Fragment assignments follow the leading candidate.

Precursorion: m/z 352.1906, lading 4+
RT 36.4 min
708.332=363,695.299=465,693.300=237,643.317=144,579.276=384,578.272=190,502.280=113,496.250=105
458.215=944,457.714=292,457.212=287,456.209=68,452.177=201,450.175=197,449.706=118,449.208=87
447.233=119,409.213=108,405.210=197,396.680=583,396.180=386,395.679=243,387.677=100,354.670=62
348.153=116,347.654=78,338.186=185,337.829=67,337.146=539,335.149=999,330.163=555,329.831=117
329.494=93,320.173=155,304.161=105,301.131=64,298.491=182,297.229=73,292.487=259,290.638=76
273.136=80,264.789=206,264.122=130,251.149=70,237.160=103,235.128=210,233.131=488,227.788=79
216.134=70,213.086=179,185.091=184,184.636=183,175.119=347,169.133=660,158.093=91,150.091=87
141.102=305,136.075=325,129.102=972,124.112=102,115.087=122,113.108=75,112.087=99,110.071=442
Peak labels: y1 +R at 175.119, y2 +Y at 338.186, y4 +SA at 496.250, y6 +PD at 708.332, y6(2+) at 354.670, y1-NH3 at 158.093, y2-H2O at 320.173, imm. R-NH3 at 112.087, imm. Y at 136.075
Peptide call: AKPVSSKPDSAYR, 90%
Molecular formula: C61H100N18O20
Theoretical neutral mass: 1404.7361 Da
Mass error: -2.0 ppm
Share of listed intensity explained: 11%
Backbone bonds with an ion: 4 of 12
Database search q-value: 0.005
From protein: Fatty acid CoA ligase Acsl3 (Acsl3, Q9CZW4)
Location: 57-69
Taxon: Mus musculus
Stretches of unproven order: A1-K7, P8-D9, S10-A11

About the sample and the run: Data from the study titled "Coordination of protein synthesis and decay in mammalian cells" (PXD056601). This sample is of Mus musculus origin. Proteins were subjected to digestion with trypsin. MS instrument: Orbitrap Exploris 480 | fragmentation: HCD.